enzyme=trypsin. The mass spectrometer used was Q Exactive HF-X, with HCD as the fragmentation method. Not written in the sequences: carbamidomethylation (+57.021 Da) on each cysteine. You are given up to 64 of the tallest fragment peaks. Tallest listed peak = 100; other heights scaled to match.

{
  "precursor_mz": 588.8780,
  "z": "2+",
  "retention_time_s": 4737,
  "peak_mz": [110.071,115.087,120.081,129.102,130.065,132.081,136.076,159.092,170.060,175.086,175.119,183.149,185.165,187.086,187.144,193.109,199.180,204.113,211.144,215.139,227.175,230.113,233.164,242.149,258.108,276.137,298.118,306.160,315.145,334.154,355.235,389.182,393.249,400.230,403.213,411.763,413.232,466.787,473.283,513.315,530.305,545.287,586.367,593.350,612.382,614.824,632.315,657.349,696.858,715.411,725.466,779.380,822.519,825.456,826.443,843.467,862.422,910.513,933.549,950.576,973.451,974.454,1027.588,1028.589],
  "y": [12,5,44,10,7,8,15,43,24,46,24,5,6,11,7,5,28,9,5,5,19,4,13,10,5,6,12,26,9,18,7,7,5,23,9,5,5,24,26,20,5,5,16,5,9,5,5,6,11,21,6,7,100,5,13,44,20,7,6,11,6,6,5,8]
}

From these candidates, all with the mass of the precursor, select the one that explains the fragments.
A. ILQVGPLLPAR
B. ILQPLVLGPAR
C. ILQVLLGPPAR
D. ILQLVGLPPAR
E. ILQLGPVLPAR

Answer: B
Matched b and y ions: 6 for A, 10 for B, 6 for C, 6 for D and 6 for E.

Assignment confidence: 99%
Fragment annotation: y1 = 175.119, a2 = 199.180, b2 = 227.175, b3 = 355.235, y4 = 400.230, y8++ = 411.763, y5 = 513.315, y6 = 612.382, y7 = 725.466, y8 = 822.519, y9-NH3 = 933.549, y9 = 950.576